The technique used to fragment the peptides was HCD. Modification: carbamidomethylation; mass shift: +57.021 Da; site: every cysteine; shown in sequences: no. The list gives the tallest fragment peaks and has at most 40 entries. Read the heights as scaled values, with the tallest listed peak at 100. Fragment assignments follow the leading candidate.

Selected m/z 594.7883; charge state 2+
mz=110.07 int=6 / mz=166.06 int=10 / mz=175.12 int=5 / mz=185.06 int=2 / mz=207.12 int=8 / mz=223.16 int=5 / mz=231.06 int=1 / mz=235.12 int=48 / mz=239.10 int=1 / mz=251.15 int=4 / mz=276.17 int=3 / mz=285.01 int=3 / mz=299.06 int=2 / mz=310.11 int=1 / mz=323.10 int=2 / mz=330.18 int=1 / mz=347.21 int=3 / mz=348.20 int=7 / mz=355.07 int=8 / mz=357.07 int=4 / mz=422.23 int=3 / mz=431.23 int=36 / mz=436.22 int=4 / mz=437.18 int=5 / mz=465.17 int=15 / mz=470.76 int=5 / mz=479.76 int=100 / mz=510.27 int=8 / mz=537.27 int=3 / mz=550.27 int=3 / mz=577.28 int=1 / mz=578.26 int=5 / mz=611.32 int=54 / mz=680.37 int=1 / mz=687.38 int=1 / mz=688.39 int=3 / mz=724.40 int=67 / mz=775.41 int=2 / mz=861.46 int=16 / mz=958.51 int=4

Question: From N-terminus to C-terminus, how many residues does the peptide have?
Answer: It contains 10 residues.

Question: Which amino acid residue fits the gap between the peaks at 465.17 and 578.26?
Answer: The spacing comes out at 113.09. That corresponds to leucine or isoleucine (L/I), residue mass 113.08.

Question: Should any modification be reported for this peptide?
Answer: Yes, deamidation on N2.

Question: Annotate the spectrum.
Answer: 110.07 -> imm. H | 175.12 -> y1 | 207.12 -> int(PH-CO) | 223.16 -> int(HI-CO) | 231.06 -> b2 | 235.12 -> int(PH) | 251.15 -> int(HI) | 310.11 -> b3-H2O | 330.18 -> y3-NH3 | 347.21 -> y3 | 348.20 -> int(PHI) | 422.23 -> y7-H2O²⁺ | 431.23 -> y7²⁺ | 437.18 -> a4 | 465.17 -> b4 | 470.76 -> y8-H2O²⁺ | 479.76 -> y8²⁺ | 510.27 -> y4 | 537.27 -> y9²⁺ | 550.27 -> a5 | 578.26 -> b5 | 611.32 -> y5 | 724.40 -> y6 | 861.46 -> y7 | 958.51 -> y8

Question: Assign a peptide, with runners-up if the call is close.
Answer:
1. DN[+0.9840]PHITYTAR [99%]

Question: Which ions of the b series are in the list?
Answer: b2, b4 and b5.

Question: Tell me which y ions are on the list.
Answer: y1, y3, y4, y5, y6, y7, y8 and y9.

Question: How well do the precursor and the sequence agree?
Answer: m/z calculated: 594.7858. Resulting error: +4.2 ppm.

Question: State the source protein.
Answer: Leucine-rich repeat neuronal protein 1 (LRRN1, Q6UXK5), residues 564 to 573.